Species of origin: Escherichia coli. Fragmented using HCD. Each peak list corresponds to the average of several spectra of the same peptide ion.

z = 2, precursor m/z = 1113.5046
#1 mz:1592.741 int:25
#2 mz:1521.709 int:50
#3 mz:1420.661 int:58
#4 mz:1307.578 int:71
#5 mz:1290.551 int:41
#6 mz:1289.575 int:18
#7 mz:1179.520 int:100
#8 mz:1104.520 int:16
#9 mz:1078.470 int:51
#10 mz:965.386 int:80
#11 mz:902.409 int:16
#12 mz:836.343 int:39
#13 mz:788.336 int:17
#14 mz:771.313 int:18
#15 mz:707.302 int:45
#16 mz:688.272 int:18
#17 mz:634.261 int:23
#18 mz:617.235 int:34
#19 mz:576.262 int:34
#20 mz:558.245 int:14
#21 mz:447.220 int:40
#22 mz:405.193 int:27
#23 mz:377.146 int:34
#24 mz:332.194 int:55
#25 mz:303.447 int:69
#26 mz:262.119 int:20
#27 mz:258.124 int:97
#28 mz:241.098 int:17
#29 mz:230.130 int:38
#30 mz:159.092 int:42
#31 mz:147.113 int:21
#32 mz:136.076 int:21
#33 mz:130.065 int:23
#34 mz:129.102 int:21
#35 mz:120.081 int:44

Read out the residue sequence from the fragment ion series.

The neutral mass of the precursor (m/z 1113.5046, 2+) is 2224.995 Da.

The y series is read from the C-terminus and starts from water plus a proton (19.018):
y1 147.113: +128.095 = K
y3 332.194: +185.081 = a gap, perhaps A + N, or G + Q
y4 447.220: +115.026 = D
y5 576.262: +129.042 = E
y6 707.302: +131.040 = M
y7 836.343: +129.041 = E
y8 965.386: +129.043 = E
y9 1078.470: +113.084 = L/I
y10 1179.520: +101.050 = T
y11 1307.578: +128.058 = Q
y12 1420.661: +113.083 = L/I
y13 1521.709: +101.048 = T
y14 1592.741: +71.032 = A
Subtract the last y ion from the whole peptide (MH+): 633.26 = residues left unassigned

b-ion ladder, read starting at the N-terminus, from a single proton (1.007):
b2 258.124: +257.117 = a gap, perhaps A + W, or E + Q
b3 405.193: +147.069 = F
b5 634.261: +229.068 = a gap, perhaps D + N

From these steps alone: <gap 257.117>F<gap 229.068>ATLQTLEEMED<gap 185.081>K. L = Leu or Ile.

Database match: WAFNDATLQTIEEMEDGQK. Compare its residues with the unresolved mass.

Gap 257.117 -> WA (257.116)
Gap 229.068 -> ND (229.070)
Gap 185.081 -> GQ (185.080)
Whole peptide: calculated 2224.995 Da, measured 2224.995.

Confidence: 0.99
Interpreted peaks: 120.081 is immonium F; 129.102 is y1-H2O; 147.113 is y1; 159.092 is immonium W; 230.130 is a2; 258.124 is b2; 262.119 is int FN; 332.194 is y3; 377.146 is int FND; 405.193 is b3; 447.220 is y4; 576.262 is y5; 617.235 is b5-NH3; 634.261 is b5; 688.272 is b6-NH3; 707.302 is y6; 788.336 is b7-H2O; 836.343 is y7; 902.409 is b8-NH3; 965.386 is y8; 1078.470 is y9; 1179.520 is y10; 1289.575 is y11-H2O; 1290.551 is y11-NH3; 1307.578 is y11; 1420.661 is y12; 1521.709 is y13; 1592.741 is y14